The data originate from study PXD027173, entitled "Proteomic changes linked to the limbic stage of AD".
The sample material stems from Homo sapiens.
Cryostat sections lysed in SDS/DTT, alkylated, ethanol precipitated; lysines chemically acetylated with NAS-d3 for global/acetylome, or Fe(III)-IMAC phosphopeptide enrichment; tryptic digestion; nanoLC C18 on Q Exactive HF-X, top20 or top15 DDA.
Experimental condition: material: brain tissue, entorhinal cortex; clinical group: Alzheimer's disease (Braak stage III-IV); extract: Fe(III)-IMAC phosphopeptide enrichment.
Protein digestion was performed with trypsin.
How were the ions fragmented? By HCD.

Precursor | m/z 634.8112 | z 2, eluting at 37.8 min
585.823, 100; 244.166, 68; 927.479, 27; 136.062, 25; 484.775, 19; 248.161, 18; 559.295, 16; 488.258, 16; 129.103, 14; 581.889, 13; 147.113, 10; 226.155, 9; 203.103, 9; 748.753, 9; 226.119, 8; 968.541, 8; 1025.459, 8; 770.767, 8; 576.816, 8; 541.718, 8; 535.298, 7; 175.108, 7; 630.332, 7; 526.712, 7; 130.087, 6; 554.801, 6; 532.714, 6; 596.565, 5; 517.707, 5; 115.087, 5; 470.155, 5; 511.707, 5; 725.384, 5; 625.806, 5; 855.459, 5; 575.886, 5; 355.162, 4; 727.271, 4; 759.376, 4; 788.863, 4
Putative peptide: TTIS[+79.9663]DKEAVPK (confident, 99%)
Mods: phosphorylation on S4
Formula: C51H90N13O22P
Error: +1.4 ppm
Protein's organism: Homo sapiens
Observed mass: 1267.608 Da
Order not shown by the fragments: I3-V9
Identified fragments:
129.10 y1-H2O
130.09 y1-NH3
147.11 y1
175.11 a2
203.10 b2
226.16 y2-H2O
244.17 y2
484.78 y9-H3PO4++
535.30 y10-H3PO4++
585.82 p-H3PO4++
625.81 p-H2O++
855.46 y8-H3PO4
927.48 b9-H3PO4
968.54 y9-H3PO4
1025.46 b9